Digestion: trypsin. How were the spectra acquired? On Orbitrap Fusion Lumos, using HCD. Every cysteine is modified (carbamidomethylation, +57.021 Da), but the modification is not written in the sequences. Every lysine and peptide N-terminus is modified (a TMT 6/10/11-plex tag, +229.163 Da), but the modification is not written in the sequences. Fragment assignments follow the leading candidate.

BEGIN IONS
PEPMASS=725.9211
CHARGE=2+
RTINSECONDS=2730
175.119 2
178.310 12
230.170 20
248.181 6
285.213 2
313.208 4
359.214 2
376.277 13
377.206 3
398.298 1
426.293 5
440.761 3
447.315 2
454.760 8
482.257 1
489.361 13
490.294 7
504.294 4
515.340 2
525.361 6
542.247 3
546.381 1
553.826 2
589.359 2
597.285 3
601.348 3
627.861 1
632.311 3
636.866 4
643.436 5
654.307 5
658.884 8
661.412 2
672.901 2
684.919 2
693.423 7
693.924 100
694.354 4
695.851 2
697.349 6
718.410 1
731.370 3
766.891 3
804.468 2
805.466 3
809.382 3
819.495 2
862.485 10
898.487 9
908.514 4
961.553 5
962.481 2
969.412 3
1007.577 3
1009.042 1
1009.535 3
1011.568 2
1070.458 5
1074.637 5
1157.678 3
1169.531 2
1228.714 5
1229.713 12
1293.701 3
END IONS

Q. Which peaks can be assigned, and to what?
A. 376.277 -> y1, 489.361 -> y2, 661.412 -> y4, 805.466 -> y6, 862.485 -> y7, 961.553 -> y8, 1074.637 -> y9, 377.206 -> b1, 490.294 -> b2, 589.359 -> b3, 962.481 -> b8, 426.293 -> b2-CH4SO, 525.361 -> b3-CH4SO, 898.487 -> b8-CH4SO, 1011.568 -> b9-CH4SO, 693.924 -> p-CH4SO(2+), 230.170 -> whole tag

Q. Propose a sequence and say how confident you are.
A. M(+15.99)LVGGSGDIK
Est. probability: 99%
Other contenders: none close

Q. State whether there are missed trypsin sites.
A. None were missed.

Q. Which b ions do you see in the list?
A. b1, b2, b3 and b8.